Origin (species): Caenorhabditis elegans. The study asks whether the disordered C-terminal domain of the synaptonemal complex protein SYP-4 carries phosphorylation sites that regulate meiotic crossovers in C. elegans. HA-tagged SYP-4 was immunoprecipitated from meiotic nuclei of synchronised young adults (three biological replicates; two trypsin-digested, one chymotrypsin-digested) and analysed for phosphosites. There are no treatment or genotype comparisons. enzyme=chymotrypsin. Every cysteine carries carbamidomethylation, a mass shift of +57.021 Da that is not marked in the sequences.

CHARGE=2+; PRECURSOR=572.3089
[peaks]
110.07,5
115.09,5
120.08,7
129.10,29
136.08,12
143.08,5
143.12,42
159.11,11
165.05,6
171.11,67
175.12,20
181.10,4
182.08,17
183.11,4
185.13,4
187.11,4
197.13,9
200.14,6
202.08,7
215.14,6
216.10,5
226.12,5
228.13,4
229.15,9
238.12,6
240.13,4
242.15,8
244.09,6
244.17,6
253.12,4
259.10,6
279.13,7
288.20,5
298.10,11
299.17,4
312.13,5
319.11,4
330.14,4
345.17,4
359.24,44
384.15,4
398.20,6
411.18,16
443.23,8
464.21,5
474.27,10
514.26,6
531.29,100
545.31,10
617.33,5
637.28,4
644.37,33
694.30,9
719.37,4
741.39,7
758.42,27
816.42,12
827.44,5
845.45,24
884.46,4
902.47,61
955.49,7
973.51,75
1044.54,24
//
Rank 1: VAAGSNIGDALR
Posterior probability: 0.99
Modified residues: none
Calculated monoisotopic mass: 1142.6044 Da
Mass error: -1.0 ppm
Explained intensity: 71%
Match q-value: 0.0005
Source protein: Dolichyl-diphosphooligosaccharide--protein glycosyltransferase 48 kDa subunit (ostb-1, P45971)
Species: Caenorhabditis elegans
Observed mass: 1142.603 Da
Stretches of unproven order: none
Peak labels:
mz,ion
115.09,int(AA-CO)
143.08,int(AA)
143.12,a2
171.11,b2
175.12,y1
185.13,int(AL)
200.14,int(NI-CO)
202.08,int(SN)
216.10,int(AGS)
228.13,int(NI)
242.15,b3
244.09,int(GDA)
259.10,int(GSN)
288.20,y2
299.17,b4
330.14,int(AGSN)
359.24,y3
443.23,y9-NH3++
474.27,y4
514.26,y5-NH3
531.29,y5
644.37,y6
741.39,y7-NH3
758.42,y7
827.44,y8-H2O
845.45,y8
884.46,y9-H2O
902.47,y9
955.49,y10-H2O
973.51,y10
1044.54,y11